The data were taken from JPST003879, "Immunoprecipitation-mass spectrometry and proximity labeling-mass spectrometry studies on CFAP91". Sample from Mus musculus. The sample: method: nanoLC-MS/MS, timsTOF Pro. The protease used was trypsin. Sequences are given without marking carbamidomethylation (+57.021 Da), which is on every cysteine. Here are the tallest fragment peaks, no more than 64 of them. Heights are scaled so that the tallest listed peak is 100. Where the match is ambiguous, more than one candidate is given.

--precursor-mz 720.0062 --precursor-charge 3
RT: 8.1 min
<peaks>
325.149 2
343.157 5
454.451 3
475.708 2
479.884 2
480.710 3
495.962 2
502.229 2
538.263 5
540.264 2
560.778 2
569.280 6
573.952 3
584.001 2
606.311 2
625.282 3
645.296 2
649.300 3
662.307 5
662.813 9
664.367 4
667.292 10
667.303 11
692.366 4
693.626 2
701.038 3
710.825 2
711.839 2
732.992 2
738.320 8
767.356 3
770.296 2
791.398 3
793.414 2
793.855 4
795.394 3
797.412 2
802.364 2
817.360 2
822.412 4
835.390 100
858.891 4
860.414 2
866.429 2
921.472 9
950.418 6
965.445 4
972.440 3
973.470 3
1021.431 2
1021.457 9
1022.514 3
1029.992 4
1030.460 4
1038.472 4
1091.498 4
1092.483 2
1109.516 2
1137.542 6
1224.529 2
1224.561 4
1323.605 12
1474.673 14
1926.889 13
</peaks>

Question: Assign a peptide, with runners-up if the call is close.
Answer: VDQVLHTQTDADPAEEYAR (0.99)

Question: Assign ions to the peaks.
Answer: 835.39 = y7; 1474.67 = b14-NH3; 1926.89 = y17-NH3; 1323.61 = b12; 667.30 = y5; 1021.46 = y9; 921.47 = b8; 950.42 = y8; 569.28 = b10^2; 1137.54 = b10; 343.16 = b3; 662.31 = b12^2; 538.26 = y4; 858.89 = y15^2; 692.37 = b6; 1022.51 = b9; 649.30 = y5-H2O; 972.44 = y17^2; 502.23 = y9-H2O^2; 325.15 = b3-H2O; 710.83 = b13^2; 802.36 = y14^2; 475.71 = y8^2; 793.41 = b7

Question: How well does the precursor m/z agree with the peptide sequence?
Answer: Referenced to the computed m/z of 720.0064, the error is -0.3 ppm.

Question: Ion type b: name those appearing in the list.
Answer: b3, b6, b7, b8, b9, b10, b12 and b13.

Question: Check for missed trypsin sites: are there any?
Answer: Missed cleavages: none.

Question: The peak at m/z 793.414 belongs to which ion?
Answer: m/z: 793.414 | Ion: b7 | Description: the first 7 residues (VDQVLHT), charge 1+